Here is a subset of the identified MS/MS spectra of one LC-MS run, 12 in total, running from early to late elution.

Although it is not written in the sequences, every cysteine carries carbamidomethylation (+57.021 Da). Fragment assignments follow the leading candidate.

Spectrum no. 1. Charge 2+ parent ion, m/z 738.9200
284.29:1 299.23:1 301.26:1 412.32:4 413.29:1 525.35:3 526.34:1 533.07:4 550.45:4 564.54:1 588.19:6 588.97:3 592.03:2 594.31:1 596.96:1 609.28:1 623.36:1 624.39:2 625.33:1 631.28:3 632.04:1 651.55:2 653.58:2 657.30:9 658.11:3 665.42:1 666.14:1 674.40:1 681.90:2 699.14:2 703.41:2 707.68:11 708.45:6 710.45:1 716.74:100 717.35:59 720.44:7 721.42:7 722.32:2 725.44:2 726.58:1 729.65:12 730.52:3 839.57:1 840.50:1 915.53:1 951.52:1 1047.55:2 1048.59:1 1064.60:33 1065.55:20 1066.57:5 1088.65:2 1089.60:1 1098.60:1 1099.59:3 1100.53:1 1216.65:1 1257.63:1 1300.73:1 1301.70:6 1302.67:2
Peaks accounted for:
525.35,y4
1064.60,y9
533.07,y9^2
412.32,b4
707.68,y6-H2O
1301.70,a12
729.65,parent-H2O^2
413.29,b4 isotope
526.34,y4 isotope
1065.55,y9 isotope
Suggested sequence: LGLQPQNTVHQLK via the M+1 peak
Probability correct: 0.99
PTMs: none | Molecular formula: C65H110N20O19 | Protein: Uncharacterized protein (CHLRE_16g677000v5, A0A2K3CVB0) | Neutral mass: 1475.825 Da (M+1 peak) | Order taken from the database: L1-Q4, P5-V9, H10-K13

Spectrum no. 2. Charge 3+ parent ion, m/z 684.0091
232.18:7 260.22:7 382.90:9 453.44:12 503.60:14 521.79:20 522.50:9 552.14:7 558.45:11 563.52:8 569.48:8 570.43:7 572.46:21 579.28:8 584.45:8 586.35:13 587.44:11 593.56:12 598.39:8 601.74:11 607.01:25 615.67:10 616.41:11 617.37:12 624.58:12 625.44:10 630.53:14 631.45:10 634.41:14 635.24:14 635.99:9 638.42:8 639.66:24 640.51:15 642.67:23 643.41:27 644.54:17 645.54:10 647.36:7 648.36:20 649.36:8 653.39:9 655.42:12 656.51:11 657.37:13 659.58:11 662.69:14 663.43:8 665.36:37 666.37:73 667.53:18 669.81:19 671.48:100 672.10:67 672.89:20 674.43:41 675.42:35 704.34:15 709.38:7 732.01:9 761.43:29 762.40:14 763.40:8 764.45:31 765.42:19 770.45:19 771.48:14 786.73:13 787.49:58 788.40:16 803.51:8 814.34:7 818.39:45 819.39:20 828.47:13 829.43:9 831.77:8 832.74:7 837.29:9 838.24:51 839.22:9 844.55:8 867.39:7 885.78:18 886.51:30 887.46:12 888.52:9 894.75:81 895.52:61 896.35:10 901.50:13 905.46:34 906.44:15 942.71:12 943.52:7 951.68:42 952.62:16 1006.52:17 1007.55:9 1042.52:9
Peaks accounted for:
260.22,y2 +IK
617.37,y5 +NDQ
704.34,y6 +S
761.43,y7 +G
818.39,y8 +G
905.46,y9 +S
1006.52,y10 +T
732.01,y15^2
586.35,b5
657.37,b6 +A
770.45,b7 +I
1042.52,b10 +SNA
521.79,b10^2
572.46,b11^2 +T
894.75,b18^2
951.68,b19^2 +I
563.52,b11-H2O^2
764.45,b16-H2O^2
762.40,y7 isotope
819.39,y8 isotope
906.44,y9 isotope
1007.55,y10 isotope
Suggested sequence: KEAAWAISNATSGGSNDQIK via the M+2 peak
Probability correct: 0.99
PTMs: none | Molecular formula: C86H138N26O32 | Protein: Importin subunit alpha (CHLRE_04g215850v5, A8J9Q1) | Neutral mass: 2049.005 Da (M+2 peak) | Order taken from the database: K1-W5, S8-A10, N16-Q18

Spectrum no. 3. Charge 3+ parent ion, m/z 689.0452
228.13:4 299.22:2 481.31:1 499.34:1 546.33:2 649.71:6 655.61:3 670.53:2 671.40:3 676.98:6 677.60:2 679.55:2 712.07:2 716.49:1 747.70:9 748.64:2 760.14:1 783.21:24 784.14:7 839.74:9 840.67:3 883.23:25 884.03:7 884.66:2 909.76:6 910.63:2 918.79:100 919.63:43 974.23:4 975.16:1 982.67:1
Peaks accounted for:
747.70,y14^2
783.21,y15^2 +A
839.74,y16^2 +I
883.23,y17^2 +S
918.79,y18^2 +A
228.13,b2 +VQ
671.40,y6-NH3
Suggested sequence: VQASIAANTYVISGPSTQKK via the M+2 peak
Probability correct: 0.90
PTMs: none | Molecular formula: C90H151N25O30 | Protein: Nascent polypeptide-associated complex subunit beta (CHLRE_03g213537v5, A8JBX6) | Neutral mass: 2064.114 Da (M+2 peak) | Order taken from the database: V1-Q2, A7-K20

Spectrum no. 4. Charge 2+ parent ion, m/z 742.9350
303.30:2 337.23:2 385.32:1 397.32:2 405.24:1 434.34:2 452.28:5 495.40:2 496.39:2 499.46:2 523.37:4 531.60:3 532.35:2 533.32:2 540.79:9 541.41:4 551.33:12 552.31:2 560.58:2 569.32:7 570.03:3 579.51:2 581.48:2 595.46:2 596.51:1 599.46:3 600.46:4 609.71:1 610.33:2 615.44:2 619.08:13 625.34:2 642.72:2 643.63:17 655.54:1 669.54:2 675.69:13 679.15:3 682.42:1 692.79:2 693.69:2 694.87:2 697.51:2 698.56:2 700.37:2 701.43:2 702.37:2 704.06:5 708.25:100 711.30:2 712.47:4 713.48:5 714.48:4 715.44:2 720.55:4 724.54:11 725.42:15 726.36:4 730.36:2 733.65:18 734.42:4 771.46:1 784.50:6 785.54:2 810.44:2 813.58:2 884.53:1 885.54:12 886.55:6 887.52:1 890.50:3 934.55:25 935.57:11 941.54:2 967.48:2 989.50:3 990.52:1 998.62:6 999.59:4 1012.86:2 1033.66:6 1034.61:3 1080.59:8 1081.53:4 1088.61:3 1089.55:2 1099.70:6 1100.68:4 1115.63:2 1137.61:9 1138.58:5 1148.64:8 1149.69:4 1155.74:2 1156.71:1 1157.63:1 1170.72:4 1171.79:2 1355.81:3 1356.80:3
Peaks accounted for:
499.46,y5
600.46,y6 +T
713.48,y7 +L
784.50,y8 +A
885.54,y9 +T
998.62,y10 +L
1099.70,y11 +T
1170.72,y12 +A
1355.81,y15 +GGA
599.46,b7
700.37,b8 +T
1137.61,b13-H2O
733.65,parent-H2O^2
785.54,y8 isotope
886.55,y9 isotope
999.59,y10 isotope
1100.68,y11 isotope
1171.79,y12 isotope
1356.80,y15 isotope
Suggested sequence: KGGAATLTALTAVGPR via the M+1 peak
Probability correct: 0.99
PTMs: none | Molecular formula: C64H114N20O20 | Protein: YbaK/aminoacyl-tRNA synthetase-associated domain-containing protein (CHLRE_10g425950v5, A0A2K3D9I0) | Neutral mass: 1483.855 Da (M+1 peak) | Order taken from the database: G2-A4, A12-R16

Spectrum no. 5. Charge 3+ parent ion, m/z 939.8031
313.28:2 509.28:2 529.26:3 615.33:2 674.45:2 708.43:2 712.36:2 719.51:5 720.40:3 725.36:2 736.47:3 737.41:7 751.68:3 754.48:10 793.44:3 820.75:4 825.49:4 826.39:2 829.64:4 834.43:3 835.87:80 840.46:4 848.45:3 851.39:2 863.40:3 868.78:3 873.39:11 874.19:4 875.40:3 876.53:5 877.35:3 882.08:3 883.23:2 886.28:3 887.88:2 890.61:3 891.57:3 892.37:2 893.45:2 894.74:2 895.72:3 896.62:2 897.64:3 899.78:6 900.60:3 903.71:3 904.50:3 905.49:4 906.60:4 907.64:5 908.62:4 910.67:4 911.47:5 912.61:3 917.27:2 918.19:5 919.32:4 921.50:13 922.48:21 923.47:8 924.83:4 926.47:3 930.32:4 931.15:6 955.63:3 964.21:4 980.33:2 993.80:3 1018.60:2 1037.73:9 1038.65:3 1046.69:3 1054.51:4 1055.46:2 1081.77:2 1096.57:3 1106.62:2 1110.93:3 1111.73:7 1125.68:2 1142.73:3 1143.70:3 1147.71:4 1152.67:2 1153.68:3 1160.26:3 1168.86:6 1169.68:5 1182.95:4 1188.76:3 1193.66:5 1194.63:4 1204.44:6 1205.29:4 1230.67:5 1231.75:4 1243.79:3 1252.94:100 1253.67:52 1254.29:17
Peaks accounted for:
674.45,y8
835.87,y20^2
1037.73,y23^2 +FQE
1252.94,y27^2
313.28,b4
1018.60,b10
1253.67,y15-NH3
873.39,y28^3 or b9-NH3
Suggested sequence: AGALPADFFQEPASGSKPAGATAAGAGPSSK via the M+1 peak
Probability correct: 0.90
PTMs: none | Molecular formula: C123H190N34O42 | Protein: ZNF380 coiled-coil domain-containing protein (CHLRE_12g552500v5, A8IYK8) | Neutral mass: 2816.387 Da (M+1 peak) | Order taken from the database: A1-L4, P5-F8, F9-Q10, P12-A23, A24-K31

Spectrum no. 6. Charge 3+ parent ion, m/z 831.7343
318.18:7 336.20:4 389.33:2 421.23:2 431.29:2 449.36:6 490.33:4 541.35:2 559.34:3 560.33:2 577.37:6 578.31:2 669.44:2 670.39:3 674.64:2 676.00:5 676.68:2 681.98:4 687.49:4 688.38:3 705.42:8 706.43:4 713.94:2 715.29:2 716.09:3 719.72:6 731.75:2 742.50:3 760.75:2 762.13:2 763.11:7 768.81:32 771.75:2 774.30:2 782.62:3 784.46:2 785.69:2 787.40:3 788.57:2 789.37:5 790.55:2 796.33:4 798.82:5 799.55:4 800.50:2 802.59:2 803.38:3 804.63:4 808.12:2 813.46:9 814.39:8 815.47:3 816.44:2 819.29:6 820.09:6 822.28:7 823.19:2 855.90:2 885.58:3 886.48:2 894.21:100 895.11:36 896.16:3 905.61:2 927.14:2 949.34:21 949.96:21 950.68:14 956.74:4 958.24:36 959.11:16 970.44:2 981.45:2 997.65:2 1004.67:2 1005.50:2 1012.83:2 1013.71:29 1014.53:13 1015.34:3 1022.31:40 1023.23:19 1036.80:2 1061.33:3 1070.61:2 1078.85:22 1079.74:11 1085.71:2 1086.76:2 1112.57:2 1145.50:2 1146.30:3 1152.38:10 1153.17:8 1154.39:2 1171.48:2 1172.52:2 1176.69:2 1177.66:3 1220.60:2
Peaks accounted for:
894.21,y14^2
958.24,y15^2 +Q
1022.31,y16^2 +Q
1078.85,y17^2 +L
1152.38,y18^2 +F
768.81,y18^3
449.36,b4
577.37,b5 +Q
705.42,b6 +Q
318.18,b3-H2O
949.34,y15-H2O^2 or y15-NH3^2
578.31,b5 isotope
706.43,b6 isotope
Suggested sequence: STFLQQPIFNTYHNEHDMLR via the M+2 peak
Probability correct: 0.98
PTMs: none | Molecular formula: C111H163N31O33S | Protein: Glycine cleavage system P protein (CHLRE_12g534800v5, A8IVM9) | Neutral mass: 2492.181 Da (M+2 peak) | Order taken from the database: S1-T2, P7-R20

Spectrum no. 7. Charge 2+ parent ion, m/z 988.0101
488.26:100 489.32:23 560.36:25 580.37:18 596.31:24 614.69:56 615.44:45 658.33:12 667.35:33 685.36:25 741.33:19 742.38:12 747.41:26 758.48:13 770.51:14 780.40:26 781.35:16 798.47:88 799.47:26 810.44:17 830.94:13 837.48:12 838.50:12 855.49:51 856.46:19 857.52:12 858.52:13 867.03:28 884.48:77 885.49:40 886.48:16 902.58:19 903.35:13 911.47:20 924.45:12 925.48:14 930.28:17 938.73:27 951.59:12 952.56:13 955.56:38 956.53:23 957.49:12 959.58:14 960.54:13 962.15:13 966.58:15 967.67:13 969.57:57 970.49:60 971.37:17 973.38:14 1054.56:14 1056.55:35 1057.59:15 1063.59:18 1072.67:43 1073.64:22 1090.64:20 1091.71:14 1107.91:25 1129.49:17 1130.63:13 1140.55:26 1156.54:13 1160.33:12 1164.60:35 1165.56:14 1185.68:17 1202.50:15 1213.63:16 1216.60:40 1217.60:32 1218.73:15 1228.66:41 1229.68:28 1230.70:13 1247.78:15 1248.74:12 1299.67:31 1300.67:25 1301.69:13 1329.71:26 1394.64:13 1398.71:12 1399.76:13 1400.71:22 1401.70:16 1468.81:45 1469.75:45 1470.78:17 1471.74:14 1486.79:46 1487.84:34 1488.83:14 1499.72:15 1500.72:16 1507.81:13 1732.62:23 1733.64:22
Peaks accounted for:
488.26,y4
658.33,y6 +AV
884.48,y8 +PE
955.56,y9 +A
1056.55,y10 +T
1185.68,y11 +E
1299.67,y12 +N
1398.71,y13 +V
1499.72,y14 +T
1090.64,b10
1486.79,b14
1468.81,b14-H2O
489.32,y4 isotope
885.49,y8 isotope
956.53,y9 isotope
1057.59,y10 isotope
1091.71,b10 isotope
1300.67,y12 isotope
1399.76,y13 isotope
1469.75,b14-H2O isotope
1487.84,b14 isotope
1500.72,y14 isotope
Suggested sequence: FTLLTVNETAPEAVPEDK via the M+1 peak
Probability correct: 0.99
PTMs: none | Molecular formula: C88H140N20O31 | Protein: Eukaryotic translation initiation factor 3 subunit 7 (CHLRE_05g242300v5, A0A2K3DSI2) | Neutral mass: 1974.006 Da (M+1 peak) | Order taken from the database: F1-L4, P11-E12, A13-V14, P15-K18

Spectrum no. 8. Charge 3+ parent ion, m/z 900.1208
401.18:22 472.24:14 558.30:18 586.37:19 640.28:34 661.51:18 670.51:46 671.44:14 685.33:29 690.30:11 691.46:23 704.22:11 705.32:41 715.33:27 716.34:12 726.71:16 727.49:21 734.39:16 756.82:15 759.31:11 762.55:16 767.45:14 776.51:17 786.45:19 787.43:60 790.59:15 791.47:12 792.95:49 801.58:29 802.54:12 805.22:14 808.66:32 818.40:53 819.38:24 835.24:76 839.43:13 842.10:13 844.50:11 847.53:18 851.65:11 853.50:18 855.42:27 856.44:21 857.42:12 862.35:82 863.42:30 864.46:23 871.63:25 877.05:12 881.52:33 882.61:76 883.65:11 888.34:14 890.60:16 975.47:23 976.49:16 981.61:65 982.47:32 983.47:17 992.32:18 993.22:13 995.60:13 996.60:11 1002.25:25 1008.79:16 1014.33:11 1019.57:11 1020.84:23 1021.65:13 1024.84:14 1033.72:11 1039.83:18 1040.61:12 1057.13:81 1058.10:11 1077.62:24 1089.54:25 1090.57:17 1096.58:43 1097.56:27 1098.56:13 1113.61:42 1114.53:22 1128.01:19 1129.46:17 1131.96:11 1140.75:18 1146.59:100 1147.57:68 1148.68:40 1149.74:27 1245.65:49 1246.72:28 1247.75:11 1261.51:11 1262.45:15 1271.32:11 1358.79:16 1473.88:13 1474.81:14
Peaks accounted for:
401.18,y3 +PER
472.24,y4 +A
586.37,y5 +N
715.33,y6 +E
862.35,y7 +F
975.47,y8 +L
1089.54,y9 +N
1146.59,y10 +G
1245.65,y11 +V
1358.79,y12 +L
801.58,y14^2 +KD
1271.32,y22^2
558.30,b5
705.32,b6 +F
818.40,b7 +L
981.61,b8 +Y
1096.58,b9 +D
670.51,b11^2 +KD
776.51,b13^2 +LV
1113.61,b19^2
805.22,b14^2 or y21^3
716.34,y6 isotope
819.38,b7 isotope
863.42,y7 isotope
976.49,y8 isotope
982.47,b8 isotope
1090.57,y9 isotope
1097.56,b9 isotope
1147.57,y10 isotope
1246.72,y11 isotope
Suggested sequence: RQAMAFLYDKDLVGNLFENAPER via the M+1 peak
Probability correct: 0.99
PTMs: none | Molecular formula: C120H185N33O36S | Protein: Large ribosomal subunit protein bL17c (CHLRE_02g108850v5, A8I3M4) | Neutral mass: 2697.341 Da (M+1 peak) | Order taken from the database: Q2-A5, K10-D11, P21-R23

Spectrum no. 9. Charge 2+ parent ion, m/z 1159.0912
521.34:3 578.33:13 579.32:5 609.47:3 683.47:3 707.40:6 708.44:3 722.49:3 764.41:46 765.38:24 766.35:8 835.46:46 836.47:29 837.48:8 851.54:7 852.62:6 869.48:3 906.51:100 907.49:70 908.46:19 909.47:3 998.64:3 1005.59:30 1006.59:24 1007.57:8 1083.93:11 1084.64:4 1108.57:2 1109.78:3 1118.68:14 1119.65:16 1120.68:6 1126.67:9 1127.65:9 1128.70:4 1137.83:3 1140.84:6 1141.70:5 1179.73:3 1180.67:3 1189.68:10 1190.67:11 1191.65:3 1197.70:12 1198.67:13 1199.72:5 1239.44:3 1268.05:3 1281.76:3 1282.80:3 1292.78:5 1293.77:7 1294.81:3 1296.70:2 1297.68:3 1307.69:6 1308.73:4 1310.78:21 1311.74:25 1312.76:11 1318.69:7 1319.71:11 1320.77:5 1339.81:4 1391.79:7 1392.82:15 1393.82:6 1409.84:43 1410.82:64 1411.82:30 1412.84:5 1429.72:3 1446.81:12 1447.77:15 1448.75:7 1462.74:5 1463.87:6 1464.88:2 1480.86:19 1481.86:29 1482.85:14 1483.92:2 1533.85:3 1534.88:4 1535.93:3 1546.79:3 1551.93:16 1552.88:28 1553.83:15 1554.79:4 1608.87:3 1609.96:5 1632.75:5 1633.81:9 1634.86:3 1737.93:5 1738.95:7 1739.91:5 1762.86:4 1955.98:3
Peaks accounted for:
521.34,y4
578.33,y5 +G
707.40,y6 +E
764.41,y7 +G
835.46,y8 +A
906.51,y9 +A
1005.59,y10 +V
1118.68,y11 +L
1189.68,y12 +A
1318.69,y13 +E
1446.81,y14 +Q
683.47,b7
869.48,b9 +SV
1126.67,b11 +QE
1197.70,b12 +A
1310.78,b13 +L
1409.84,b14 +V
1480.86,b15 +A
1551.93,b16 +A
1608.87,b17 +G
1737.93,b18 +E
1429.72,y14-NH3
851.54,b9-H2O
1108.57,b11-H2O
1179.73,b12-H2O
1292.78,b13-H2O
1293.77,b13-NH3
1391.79,b14-H2O
1392.82,b14-NH3
1463.87,b15-NH3
1533.85,b16-H2O
1534.88,b16-NH3
1282.80,a13
579.32,y5 isotope
708.44,y6 isotope
765.38,y7 isotope
836.47,y8 isotope
907.49,y9 isotope
1006.59,y10 isotope
1294.81,b13-NH3 isotope
1393.82,b14-NH3 isotope
1464.88,b15-NH3 isotope
1535.93,b16-NH3 isotope
Suggested sequence: AAQVALESVQEALVAAGEGCSVR via the M+2 peak
Probability correct: 0.99
PTMs: only the fixed ones | Molecular formula: C96H163N29O35S | Protein: Macro domain-containing protein (CHLRE_07g336850v5, A0A2K3DK97) | Neutral mass: 2316.168 Da (M+2 peak) | Order taken from the database: A1-E7, S8-V9, C20-R23

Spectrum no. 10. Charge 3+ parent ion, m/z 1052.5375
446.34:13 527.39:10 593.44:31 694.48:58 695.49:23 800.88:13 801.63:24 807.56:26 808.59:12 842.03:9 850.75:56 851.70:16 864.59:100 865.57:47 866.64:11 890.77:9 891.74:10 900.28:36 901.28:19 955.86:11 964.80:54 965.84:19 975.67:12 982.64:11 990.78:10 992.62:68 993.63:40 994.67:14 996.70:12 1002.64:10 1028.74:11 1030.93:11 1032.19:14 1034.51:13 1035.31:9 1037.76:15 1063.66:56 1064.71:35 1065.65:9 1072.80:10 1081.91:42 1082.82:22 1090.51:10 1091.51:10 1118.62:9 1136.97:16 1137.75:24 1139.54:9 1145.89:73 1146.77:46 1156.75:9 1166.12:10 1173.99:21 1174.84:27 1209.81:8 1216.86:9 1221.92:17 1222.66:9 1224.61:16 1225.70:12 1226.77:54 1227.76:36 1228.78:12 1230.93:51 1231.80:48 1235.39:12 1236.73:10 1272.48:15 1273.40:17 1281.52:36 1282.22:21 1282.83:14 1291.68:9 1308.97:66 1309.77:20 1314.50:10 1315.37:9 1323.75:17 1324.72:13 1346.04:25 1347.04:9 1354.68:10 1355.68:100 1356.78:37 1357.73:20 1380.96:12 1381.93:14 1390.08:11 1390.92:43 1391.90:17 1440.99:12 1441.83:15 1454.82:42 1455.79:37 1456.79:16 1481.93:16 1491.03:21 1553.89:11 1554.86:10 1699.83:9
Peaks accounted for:
446.34,y4
593.44,y5 +F
694.48,y6 +T
807.56,y7 +L
864.59,y8 +G
992.62,y9 +Q
1063.66,y10 +A
1226.77,y11 +Y
1355.68,y12 +E
1454.82,y13 +V
1553.89,y14 +V
1314.50,y25^2
527.39,b4
982.64,b8
1224.61,b11 +GGQ
1323.75,b12 +V
800.88,b15^2 +GGY
1699.83,b16 +V
850.75,b16^2
900.28,b17^2 +V
964.80,b18^2 +E
1081.91,b20^2 +YA
1145.89,b21^2 +Q
1230.93,b23^2 +GL
1281.52,b24^2 +T
1354.68,b25^2 +F
1440.99,b27^2 +AT
695.49,y6 isotope
808.59,y7 isotope
865.57,y8 isotope
993.63,y9 isotope
1064.71,y10 isotope
1225.70,b11 isotope
1227.76,y11 isotope
1324.72,b12 isotope
1356.78,y12 isotope
1455.79,y13 isotope
1554.86,y14 isotope
Suggested sequence: SPWRPWTAGGQVGGYVVEYAQGLTFATVR via the M+2 peak
Probability correct: 0.98
PTMs: none | Molecular formula: C146H213N39O40 | Protein: Carboxypeptidase (CHLRE_09g414800v5, A0A2K3DFV8) | Neutral mass: 3154.591 Da (M+2 peak) | Order taken from the database: S1-R4, P5-A8, G9-Q11, G13-Y15, A26-T27, V28-R29

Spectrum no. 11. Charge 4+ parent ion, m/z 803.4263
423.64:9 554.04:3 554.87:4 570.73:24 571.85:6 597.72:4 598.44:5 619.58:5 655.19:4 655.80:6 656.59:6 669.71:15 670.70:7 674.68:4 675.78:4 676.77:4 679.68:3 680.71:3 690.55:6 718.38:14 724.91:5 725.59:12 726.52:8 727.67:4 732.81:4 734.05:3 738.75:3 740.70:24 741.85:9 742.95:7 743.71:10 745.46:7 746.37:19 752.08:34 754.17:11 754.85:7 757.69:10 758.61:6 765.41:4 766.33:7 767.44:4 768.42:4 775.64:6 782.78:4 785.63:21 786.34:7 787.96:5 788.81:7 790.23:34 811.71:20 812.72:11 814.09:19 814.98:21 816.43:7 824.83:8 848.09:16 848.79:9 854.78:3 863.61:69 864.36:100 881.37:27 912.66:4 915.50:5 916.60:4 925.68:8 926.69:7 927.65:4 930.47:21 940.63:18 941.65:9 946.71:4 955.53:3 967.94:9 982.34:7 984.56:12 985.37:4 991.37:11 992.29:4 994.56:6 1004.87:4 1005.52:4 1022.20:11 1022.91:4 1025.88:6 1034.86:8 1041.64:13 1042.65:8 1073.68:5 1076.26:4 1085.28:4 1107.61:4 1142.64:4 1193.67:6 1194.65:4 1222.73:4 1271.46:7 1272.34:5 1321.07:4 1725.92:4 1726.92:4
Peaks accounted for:
423.64,y3 +YLK
570.73,y4 +F
669.71,y5 +V
740.70,y6 +A
811.71,y7 +A
940.63,y8 +E
1041.64,y9 +T
814.09,b13^2
991.37,b17^2
1034.86,b18^2 +S
1085.28,b19^2 +T
1321.07,b24^2
984.56,b26^3 +FY
1022.20,b27^3 +L
757.69,b12^2 or b20^3
863.61,b14^2 or b7-H2O
571.85,y4 isotope
670.70,y5 isotope
741.85,y6 isotope
812.72,y7 isotope
941.65,y8 isotope
1042.65,y9 isotope
Suggested sequence: ICHEILDLLDKYLVPSASTTEAAVFYLK via the M+1 peak
Probability correct: 0.99
PTMs: only the fixed ones | Molecular formula: C148H233N33O44S | Protein: 14-3-3-like protein (erb14, Q7X7A7) | Neutral mass: 3209.676 Da (M+1 peak) | Order taken from the database: I1-L13, V14-A17

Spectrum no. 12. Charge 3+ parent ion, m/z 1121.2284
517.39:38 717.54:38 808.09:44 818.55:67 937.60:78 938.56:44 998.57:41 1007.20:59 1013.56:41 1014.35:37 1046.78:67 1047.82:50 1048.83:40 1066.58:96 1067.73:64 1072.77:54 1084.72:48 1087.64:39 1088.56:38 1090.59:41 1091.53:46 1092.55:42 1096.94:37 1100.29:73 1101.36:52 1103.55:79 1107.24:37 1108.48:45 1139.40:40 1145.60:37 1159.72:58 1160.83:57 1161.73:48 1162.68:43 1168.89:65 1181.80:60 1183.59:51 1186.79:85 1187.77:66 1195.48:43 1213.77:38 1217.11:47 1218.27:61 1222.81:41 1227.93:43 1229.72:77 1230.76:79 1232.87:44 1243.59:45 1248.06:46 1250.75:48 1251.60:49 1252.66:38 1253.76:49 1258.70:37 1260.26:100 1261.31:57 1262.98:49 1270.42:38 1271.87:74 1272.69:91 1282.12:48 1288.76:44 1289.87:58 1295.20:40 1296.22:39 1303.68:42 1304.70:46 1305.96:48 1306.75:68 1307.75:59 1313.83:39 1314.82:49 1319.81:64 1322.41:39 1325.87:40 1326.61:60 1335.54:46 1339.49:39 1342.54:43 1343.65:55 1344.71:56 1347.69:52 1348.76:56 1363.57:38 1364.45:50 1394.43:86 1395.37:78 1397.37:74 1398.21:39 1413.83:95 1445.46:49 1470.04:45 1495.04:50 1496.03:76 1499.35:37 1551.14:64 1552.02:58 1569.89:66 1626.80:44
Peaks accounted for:
517.39,y5
717.54,y7 +SI
818.55,y8 +T
1159.72,y11 +NQV
1306.75,y12 +F
1007.20,y18^2
1100.29,y19^2 +W
1181.80,y20^2 +Y
1217.11,y21^2 +A
1394.43,y25^2
998.57,b11
1347.69,b13 +YW
1271.87,b23^2
1322.41,b24^2 +T
1307.75,y12 isotope
Suggested sequence: VLAGMTPVSAAYWNAENDYFNQVTSISGILK via the M+2 peak
Probability correct: 0.90
PTMs: none | Molecular formula: C152H231N37O47S | Protein: 1-phosphatidylinositol 4-kinase (CHLRE_05g245550v5, A0A2K3DS70) | Neutral mass: 3360.663 Da (M+2 peak) | Order taken from the database: V1-T6, P7-A10, N14-Y19, N21-V23, S25-I26, S27-K31

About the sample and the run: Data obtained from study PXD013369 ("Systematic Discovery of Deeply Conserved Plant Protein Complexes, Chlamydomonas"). The biological material was derived from Chlamydomonas reinhardtii. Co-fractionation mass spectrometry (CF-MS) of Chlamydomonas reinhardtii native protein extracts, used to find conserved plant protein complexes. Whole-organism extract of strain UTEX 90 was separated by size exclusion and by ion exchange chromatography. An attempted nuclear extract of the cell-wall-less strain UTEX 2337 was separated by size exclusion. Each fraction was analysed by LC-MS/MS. The proteins had been digested by trypsin. The peptide ions were fragmented by CID. Low-resolution MS/MS; allow 0.5 m/z on fragment masses.